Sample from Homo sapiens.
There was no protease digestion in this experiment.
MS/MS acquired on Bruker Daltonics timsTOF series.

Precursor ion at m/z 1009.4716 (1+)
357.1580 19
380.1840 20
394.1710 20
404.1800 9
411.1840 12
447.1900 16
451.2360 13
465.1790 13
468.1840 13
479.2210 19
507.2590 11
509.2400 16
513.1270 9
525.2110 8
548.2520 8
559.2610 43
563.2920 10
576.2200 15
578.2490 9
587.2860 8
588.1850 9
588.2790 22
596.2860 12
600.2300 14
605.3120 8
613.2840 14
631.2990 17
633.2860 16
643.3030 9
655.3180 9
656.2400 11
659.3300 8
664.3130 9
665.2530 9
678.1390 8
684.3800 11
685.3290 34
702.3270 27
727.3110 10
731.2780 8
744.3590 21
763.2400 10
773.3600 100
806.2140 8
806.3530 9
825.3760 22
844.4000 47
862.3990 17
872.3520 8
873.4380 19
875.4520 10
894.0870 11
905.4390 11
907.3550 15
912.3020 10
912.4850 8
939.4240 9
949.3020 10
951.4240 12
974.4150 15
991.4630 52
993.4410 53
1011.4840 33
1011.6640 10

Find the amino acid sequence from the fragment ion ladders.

The precursor sits at m/z 1009.4716 with charge 1+, so the neutral mass is 1008.464 Da.

Reading from the N-terminal end, the b series starts at a proton (1.007):
b 380.1840: +379.1767 = a gap that this step does not resolve
b 451.2360: +71.0520 = A
b 588.2790: +137.0430 = H
b 702.3270: +114.0480 = N
b 773.3600: +71.0330 = A
b 844.4000: +71.0400 = A
Remainder from the last b ion to MH+ minus water: 147.06 = F

These singly charged ions give only part of the sequence: {379.1767}AHNAAF.

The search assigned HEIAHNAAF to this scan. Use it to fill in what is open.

HEI weighs 379.186, for the gap of 379.1767.
Calculated mass 1008.478 Da; observed 1008.464 Da.

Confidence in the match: 0.99
Peak labels: 380.18 is b(3); 451.24 is b(4); 559.26 is y(5); 588.28 is b(5); 613.28 is y(6)-NH3; 702.33 is b(6); 773.36 is b(7); 844.40 is b(8); 991.46 is precursor-H2O